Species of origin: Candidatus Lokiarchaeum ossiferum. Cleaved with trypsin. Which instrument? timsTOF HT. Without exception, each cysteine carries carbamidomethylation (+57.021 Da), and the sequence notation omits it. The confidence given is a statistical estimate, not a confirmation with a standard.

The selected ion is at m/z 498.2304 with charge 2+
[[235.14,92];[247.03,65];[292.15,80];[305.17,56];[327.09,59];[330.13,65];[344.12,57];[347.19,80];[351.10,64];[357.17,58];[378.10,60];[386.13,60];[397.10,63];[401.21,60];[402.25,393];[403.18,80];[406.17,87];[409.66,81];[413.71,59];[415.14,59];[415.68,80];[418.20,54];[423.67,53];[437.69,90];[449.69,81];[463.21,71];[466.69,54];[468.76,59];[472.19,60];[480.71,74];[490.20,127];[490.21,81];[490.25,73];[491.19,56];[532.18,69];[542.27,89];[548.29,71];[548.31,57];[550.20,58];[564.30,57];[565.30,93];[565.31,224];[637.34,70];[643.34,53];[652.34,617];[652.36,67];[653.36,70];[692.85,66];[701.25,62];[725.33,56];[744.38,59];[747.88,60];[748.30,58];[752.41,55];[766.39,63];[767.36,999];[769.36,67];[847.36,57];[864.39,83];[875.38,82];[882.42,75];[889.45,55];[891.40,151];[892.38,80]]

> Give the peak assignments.
767.36: y6 | 652.34: y5 | 402.25: y3 | 565.31: y4 | 327.09: b3-17 | 344.12: b3

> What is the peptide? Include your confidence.
1. NNDSYQVR (good, 95%)

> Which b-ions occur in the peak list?
b3.